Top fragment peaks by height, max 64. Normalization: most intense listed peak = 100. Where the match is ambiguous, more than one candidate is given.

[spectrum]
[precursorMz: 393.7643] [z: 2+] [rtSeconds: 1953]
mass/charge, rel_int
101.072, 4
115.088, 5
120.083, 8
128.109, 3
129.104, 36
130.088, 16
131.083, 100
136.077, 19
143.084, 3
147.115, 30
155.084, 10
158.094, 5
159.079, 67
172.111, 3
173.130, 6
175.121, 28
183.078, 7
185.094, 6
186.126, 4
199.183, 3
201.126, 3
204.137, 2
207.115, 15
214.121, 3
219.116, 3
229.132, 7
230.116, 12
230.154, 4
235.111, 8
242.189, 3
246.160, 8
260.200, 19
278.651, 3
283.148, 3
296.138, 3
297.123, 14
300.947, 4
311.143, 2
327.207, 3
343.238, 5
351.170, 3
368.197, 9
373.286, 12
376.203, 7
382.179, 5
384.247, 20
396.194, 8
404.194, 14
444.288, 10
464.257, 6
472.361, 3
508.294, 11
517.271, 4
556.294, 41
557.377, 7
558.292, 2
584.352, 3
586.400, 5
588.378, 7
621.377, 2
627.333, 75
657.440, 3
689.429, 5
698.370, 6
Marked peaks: 147.115 is y1 | 260.200 is y2 | 444.288 is y4 | 557.377 is y5 | 230.154 is b2 | 343.238 is b3 | 129.104 is y1-H2O | 130.088 is y1-NH3 | 242.189 is y2-H2O
Ranked matches: {"TKIPSLK": "90%"}
Chemical formula: C36H67N9O10
Calculated monoisotopic mass: 785.5011 Da
Mass error: +16.5 ppm
Explained intensity: 17%
Backbone bonds with an ion: 4 of 6
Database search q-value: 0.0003
Neutral mass: 785.514 Da

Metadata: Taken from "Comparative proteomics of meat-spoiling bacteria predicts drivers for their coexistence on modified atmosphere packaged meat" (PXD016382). Experimental condition: material: bacterial cells; medium: meat simulation medium; time: exponential growth phase. Proteins were subjected to digestion with trypsin. Tandem mass spectra were obtained on Q Exactive HF-X by means of HCD fragmentation.